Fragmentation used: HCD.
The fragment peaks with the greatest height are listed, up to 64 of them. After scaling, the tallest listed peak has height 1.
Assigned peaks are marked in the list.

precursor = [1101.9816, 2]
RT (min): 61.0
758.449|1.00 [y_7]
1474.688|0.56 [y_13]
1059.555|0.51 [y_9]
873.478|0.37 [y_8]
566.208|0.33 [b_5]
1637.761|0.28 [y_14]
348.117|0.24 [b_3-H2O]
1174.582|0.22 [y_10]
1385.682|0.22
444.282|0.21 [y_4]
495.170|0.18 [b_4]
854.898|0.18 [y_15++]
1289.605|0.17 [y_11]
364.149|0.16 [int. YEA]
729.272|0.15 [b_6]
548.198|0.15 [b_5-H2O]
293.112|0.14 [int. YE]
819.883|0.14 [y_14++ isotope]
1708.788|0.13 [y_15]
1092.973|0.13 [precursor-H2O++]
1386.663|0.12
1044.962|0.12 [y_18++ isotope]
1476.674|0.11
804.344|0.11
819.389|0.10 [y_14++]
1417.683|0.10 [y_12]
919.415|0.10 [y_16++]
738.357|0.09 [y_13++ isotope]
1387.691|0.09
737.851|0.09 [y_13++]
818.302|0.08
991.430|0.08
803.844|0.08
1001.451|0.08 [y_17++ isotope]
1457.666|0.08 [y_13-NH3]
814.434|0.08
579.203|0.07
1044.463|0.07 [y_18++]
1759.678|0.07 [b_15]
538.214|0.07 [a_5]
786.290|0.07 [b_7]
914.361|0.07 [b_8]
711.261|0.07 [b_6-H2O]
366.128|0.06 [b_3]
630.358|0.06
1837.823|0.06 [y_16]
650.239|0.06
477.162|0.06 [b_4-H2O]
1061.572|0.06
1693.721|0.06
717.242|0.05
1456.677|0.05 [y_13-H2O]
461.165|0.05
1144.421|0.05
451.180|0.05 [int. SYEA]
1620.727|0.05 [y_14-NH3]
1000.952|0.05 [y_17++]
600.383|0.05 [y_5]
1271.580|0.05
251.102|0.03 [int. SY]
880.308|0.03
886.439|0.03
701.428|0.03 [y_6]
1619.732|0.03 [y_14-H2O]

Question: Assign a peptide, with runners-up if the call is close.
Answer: DSYEAYGQDDWN(deam)GTRPSLK
Assignment confidence: 0.99

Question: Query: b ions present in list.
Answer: b3, b4, b5, b6, b7, b8 and b15.

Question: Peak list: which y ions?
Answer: y4, y5, y6, y7, y8, y9, y10, y11, y12, y13, y14, y15, y16, y17 and y18.